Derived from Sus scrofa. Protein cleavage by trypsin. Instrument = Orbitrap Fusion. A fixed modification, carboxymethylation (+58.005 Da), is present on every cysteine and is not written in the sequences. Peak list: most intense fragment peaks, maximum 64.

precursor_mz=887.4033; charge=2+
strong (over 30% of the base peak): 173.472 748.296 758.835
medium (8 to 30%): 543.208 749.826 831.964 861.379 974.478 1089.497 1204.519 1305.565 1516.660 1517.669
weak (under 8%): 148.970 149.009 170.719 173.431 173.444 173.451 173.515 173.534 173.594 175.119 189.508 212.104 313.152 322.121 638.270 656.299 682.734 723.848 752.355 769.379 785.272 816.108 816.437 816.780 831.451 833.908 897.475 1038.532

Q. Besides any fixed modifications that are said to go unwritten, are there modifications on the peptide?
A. Yes. Modification entry: deamidation on N7.

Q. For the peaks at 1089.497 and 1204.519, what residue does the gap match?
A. Gap of 115.022 observed, consistent with residue mass 115.027 for asparagine (N) with deamidation.

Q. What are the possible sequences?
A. SAVPNTN(deam)DIIPECADR, high, 99%

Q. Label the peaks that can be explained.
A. 175.119 [y1], 748.296 [y6], 861.379 [y7], 1089.497 [y9], 1204.519 [y10], 1305.565 [y11], 1516.660 [y13], 758.835 [y13²⁺], 749.826 [y13-H2O²⁺], 212.104 [internal-PN], 313.152 [internal-PNT], 543.208 [internal-PNTN(deam)D], 1517.669 [y13 iso1]

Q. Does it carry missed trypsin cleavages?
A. No missed sites.

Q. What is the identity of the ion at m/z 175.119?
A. It is y1 at m/z 175.119: the last residue (R), charge 1+.

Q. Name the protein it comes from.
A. IQ motif containing GTPase activating protein 2 (IQGAP2, A0A8D2A983), residues 563 to 578; number of other genes with the same peptide: 7.